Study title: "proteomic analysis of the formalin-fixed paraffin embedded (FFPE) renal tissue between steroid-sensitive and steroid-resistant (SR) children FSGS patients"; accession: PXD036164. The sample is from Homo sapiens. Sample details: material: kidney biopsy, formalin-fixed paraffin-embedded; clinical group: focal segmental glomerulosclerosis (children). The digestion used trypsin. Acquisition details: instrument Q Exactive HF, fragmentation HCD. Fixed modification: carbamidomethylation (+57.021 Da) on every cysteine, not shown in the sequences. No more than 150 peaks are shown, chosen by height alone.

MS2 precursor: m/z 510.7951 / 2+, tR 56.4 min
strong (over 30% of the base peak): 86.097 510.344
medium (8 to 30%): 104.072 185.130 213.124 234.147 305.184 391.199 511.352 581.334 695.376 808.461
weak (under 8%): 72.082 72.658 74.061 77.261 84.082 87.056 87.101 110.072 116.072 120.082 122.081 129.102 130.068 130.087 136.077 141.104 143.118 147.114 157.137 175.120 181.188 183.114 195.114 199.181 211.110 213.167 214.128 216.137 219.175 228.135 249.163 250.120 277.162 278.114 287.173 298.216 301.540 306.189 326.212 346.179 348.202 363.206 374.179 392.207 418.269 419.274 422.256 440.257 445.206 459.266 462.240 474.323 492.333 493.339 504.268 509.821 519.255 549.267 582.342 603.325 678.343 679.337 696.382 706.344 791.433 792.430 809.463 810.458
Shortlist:
- [Formyl]-AILNYIASK 0.85
Modifications: formylation on the N-terminus
Precursor mass error: +10.3 ppm
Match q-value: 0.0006
Measured neutral mass: 1019.576 Da
Stretches of unproven order: A1-I2
Fragment assignments:
ion	m/z
immonium K-NH3	84.082
immonium L/I	86.097
immonium N	87.056
immonium L/I M+1	87.101
y1-H2O	129.102
y1-NH3	130.087
immonium Y	136.077
y1	147.114
a2	185.130
b2-H2O	195.114
b2	213.124
b2 M+1	214.128
y2-H2O	216.137
int. LN	228.135
y2	234.147
int. NY-CO	250.120
int. NY	278.114
y3-H2O	287.173
a3	298.216
y3	305.184
y3 M+1	306.189
b3	326.212
int. LNY	391.199
y4	418.269
y4 M+1	419.274
b4	440.257
int. NYIA	462.240
y5	581.334
y5 M+1	582.342
b5	603.325
y6-NH3	678.343
y6	695.376
y6 M+1	696.382
y7-NH3	791.433
y7-NH3 M+1	792.430
y7	808.461
y7 M+1	809.463